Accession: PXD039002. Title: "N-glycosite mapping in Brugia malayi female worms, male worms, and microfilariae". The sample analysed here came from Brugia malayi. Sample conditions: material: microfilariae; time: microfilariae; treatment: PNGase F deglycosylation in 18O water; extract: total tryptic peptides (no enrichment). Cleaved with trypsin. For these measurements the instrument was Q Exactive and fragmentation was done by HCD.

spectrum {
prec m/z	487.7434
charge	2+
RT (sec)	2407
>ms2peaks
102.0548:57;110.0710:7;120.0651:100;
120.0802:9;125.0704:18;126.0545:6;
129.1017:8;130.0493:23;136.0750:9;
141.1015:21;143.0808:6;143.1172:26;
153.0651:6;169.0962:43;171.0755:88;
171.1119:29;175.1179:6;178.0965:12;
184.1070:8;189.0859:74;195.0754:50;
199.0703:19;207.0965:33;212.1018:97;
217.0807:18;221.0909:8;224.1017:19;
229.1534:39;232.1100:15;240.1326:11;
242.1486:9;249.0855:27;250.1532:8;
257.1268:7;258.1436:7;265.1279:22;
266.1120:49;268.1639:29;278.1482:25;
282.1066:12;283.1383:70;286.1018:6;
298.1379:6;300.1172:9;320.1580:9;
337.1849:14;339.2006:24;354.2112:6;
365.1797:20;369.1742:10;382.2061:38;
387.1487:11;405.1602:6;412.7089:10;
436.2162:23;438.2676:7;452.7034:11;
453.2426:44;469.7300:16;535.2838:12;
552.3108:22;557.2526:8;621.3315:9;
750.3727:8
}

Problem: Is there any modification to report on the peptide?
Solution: None.

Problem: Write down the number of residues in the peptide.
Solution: Peptide length = 10 residues.

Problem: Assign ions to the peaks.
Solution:
ion	m/z
y1 +T	120.0651
y2 +S	207.0965
b2 +NP	212.1018
b3 +A	283.1383
b4 +V	382.2061
b5 +A	453.2426
b6 +V	552.3108
y1-H2O	102.0548
y2-H2O	189.0859
y4-H2O	405.1602
b2-NH3	195.0754
b3-H2O	265.1279
b3-NH3	266.1120
b4-NH3	365.1797
b5-NH3	436.2162
b6-NH3	535.2838
b7-H2O	621.3315
b8-H2O	750.3727
a2	184.1070
a4	354.2112
internal PA-CO	141.1015
internal AV-CO	143.1172
internal PA	169.0962
internal AV	171.1119
internal SE-H2O	199.0703
internal SE	217.0807
internal AVS-H2O	240.1326
internal AVA	242.1486
internal AVS	258.1436
internal PAV	268.1639
internal PAVA	339.2006
internal PAVAV	438.2676

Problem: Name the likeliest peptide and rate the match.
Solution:
#1 NPAVAVSEST	very high

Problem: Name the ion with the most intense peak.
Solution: Ion y1 is the peak at m/z 120.0651: the last residue (T), charge 1+.